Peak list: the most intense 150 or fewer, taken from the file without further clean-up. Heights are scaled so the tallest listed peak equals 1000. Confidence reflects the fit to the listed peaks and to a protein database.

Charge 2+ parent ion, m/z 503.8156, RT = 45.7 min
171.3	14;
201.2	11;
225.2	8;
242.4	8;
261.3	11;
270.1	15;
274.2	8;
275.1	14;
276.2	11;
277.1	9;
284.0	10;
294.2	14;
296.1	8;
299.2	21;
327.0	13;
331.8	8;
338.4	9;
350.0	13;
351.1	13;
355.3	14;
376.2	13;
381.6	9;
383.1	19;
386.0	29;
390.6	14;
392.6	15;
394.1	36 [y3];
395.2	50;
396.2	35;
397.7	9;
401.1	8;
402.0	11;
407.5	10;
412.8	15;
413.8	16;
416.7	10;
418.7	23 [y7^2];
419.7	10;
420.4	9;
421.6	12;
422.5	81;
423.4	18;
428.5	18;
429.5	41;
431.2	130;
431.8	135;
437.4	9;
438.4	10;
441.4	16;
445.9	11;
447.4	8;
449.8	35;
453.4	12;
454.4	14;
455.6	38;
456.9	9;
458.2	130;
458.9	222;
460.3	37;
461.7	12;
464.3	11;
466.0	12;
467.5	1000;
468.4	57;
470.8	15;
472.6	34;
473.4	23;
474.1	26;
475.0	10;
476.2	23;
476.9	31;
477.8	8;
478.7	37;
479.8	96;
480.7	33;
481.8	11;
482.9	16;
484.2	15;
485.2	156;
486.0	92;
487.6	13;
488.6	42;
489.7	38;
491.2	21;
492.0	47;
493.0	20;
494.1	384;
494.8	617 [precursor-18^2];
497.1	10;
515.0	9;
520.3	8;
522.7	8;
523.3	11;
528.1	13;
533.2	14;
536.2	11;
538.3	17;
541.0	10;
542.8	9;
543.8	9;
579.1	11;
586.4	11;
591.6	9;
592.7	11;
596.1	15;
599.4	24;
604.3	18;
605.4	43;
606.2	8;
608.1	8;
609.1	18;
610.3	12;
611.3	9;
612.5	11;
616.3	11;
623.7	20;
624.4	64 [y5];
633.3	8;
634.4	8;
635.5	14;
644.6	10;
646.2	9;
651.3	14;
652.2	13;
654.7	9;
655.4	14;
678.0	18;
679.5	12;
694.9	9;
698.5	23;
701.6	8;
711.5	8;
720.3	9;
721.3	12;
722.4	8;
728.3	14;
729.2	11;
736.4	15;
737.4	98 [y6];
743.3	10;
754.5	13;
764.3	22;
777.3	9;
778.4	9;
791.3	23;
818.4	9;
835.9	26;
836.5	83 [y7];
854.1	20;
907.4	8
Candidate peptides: {"VAVLETQLK(+6.02)": 0.95}
Mods: a heavy SILAC label on K9
Chemical formula: C39[13C]6H81N11O14
Calculated mass: 1005.6166 Da
Precursor error: +0.1 ppm
Cleavages seen: 4 of 8
Source protein: KN motif and ankyrin repeat domain-containing protein 2 (Kank2, Q8BX02)
Residues whose order the peaks leave open: V1-A2, E5-T6, Q7-K9

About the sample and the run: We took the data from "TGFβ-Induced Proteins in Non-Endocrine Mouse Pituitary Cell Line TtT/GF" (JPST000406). Source species: Mus musculus. Experimental condition: strain: TtT/GF; material: cultured cells; silac mix: vehicle (light) and TGFβ (heavy); fraction: fraction 12. Proteins were cut into peptides with trypsin. Instrument = LTQ Orbitrap. MS2 resolution: low (0.5 m/z tolerance).